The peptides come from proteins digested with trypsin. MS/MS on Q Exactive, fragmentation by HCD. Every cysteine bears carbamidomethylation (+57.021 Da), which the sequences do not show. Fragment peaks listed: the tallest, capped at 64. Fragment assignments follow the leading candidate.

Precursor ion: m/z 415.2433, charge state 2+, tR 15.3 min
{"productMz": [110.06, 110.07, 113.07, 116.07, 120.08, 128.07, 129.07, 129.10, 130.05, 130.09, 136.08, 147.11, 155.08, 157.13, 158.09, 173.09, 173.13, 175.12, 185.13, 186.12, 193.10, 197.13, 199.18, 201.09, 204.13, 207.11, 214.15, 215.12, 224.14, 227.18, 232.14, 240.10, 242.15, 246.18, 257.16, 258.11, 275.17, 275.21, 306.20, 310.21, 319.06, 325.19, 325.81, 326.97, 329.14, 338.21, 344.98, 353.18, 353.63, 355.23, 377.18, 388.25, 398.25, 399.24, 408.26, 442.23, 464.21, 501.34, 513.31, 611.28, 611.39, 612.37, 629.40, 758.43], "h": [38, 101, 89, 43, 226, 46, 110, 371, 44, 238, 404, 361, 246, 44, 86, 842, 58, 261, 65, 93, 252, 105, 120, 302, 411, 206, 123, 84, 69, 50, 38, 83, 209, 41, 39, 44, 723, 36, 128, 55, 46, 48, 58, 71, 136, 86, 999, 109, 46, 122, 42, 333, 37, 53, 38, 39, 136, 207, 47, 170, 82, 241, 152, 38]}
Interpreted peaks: 147.11 y1+ +K, 204.13 y2+ +G, 275.17 y3+ +A, 388.25 y4+ +I, 501.34 y5+ +L, 629.40 y6+ +Q, 758.43 y7+ +E, 201.09 b2+ +AE, 329.14 b3+ +Q, 442.23 b4+ +L, 129.10 y1-H2O+, 130.09 y1-NH3+, 186.12 y2-H2O+, 257.16 y3-H2O+, 612.37 y6-NH3+, 173.09 a2+, 242.15 IAG internal, 355.23 QLI internal
Candidate: AEQLIAGK (secure)
Elemental formula: C36H64N10O12; Calculated monoisotopic mass: 828.4705 Da; Share of listed intensity explained: 48%; Backbone bonds with an ion: 7 of 7; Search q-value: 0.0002; Order taken from the database: none